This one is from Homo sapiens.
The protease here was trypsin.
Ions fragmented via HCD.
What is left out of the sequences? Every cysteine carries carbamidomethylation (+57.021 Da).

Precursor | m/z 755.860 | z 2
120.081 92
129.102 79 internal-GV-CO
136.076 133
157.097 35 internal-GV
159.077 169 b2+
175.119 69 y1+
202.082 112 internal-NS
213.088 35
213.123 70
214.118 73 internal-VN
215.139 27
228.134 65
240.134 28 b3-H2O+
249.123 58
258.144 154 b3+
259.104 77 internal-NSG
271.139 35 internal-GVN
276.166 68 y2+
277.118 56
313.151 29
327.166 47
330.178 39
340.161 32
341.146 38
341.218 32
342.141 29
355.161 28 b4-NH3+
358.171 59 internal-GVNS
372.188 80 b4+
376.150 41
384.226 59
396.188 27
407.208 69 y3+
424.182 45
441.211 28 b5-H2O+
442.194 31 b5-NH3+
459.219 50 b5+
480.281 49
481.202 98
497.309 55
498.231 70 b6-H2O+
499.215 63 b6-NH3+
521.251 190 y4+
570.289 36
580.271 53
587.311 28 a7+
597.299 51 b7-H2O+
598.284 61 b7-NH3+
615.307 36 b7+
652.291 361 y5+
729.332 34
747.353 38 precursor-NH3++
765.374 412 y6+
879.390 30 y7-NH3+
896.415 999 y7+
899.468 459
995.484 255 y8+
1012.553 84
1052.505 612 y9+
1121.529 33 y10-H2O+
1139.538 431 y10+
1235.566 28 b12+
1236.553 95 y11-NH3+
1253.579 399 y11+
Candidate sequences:
1. TGVNSGVMLMNMTR: 0.99
Elemental formula: C60H107N19O20S3 | Matched intensity: 75% | Bond coverage: 12 of 13 | Source protein: Glucoside xylosyltransferase 1 (GXYLT1, Q4G148) | Residues: 268-281 | Organism: Homo sapiens | Order not shown by the fragments: T1-G2